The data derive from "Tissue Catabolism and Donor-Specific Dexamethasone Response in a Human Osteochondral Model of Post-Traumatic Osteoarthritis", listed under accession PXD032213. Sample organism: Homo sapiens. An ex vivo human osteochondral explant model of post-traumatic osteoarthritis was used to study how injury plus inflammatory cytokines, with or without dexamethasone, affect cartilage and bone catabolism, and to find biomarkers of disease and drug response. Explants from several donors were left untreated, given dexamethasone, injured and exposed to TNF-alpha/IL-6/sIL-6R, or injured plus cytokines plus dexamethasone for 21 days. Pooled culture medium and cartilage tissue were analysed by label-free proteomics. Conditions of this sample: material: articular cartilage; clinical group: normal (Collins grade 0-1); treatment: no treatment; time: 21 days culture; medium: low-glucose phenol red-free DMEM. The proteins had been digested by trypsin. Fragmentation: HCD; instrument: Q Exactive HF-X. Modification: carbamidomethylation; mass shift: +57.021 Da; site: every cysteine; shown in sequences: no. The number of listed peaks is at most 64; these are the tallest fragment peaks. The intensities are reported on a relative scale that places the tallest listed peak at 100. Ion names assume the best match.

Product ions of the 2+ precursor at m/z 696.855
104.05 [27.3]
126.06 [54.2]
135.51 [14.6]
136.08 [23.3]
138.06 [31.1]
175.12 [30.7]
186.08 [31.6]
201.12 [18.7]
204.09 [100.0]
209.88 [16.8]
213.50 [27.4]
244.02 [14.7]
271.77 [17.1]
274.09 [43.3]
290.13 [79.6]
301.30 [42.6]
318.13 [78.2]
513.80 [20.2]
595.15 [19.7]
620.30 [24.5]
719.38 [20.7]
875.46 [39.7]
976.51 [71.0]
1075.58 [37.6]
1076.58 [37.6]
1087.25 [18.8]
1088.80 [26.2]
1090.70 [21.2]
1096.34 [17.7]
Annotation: y1 (175.12) | y6 (620.30) | y9 (875.46) | y10 (976.51) | y11 (1075.58) | b2 (318.13) | a2 (290.13) | internal-VT (201.12) | imm. M (104.05) | y11 iso1 (1076.58)
Assignment: MWVTGVVTQ[Deamidated]GASR (very likely, 90%)
PTMs: deamidation on Q9 | Explained intensity: 44% | Cleavages seen: 5 of 12 | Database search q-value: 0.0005 | From protein: Lactadherin (MFGE8, Q08431) | Protein positions: 136-148 | Neutral mass: 1391.695 Da | Stretches of unproven order: M1-W2, G5-V7, T8-S12